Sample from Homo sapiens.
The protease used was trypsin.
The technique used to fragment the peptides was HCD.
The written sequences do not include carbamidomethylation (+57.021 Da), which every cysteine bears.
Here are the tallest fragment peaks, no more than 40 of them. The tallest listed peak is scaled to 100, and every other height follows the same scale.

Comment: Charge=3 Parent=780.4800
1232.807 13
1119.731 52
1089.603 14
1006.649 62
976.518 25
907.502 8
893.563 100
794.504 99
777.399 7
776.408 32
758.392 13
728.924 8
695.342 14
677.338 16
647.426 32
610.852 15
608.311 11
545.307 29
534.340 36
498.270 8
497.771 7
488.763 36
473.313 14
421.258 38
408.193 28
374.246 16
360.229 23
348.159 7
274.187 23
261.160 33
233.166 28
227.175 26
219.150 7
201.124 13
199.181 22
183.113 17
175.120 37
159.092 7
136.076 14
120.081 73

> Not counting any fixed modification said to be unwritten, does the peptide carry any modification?
Yes. Modification(s): oxidation on M3.

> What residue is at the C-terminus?
The residue is arginine (R).

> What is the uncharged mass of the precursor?
From (m/z − 1.00728) × 3 we get 2338.418 Da.

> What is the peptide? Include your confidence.
FIM(+15.99)VTSVISLILLVFIIFVR 99%

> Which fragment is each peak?
893.563 → y7
794.504 → y6
120.081 → immonium F
1006.649 → y8
1119.731 → y9
421.258 → y3
175.120 → y1
534.340 → y4
261.160 → b2
776.408 → b7-H2O
647.426 → y5
233.166 → a2
408.193 → b3
227.175 → int(LI)
976.518 → b9-H2O
274.187 → y2
360.229 → int(LVF)
199.181 → int(LI-CO)
183.113 → int(VT-H2O)
677.338 → b6-H2O
374.246 → int(FII)
695.342 → b6
473.313 → int(LLVF)
1089.603 → b10-H2O
1232.807 → y10
201.124 → int(VT)
608.311 → b5
907.502 → b8
348.159 → int(M(+15.99)VT)

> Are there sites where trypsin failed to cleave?
There are none.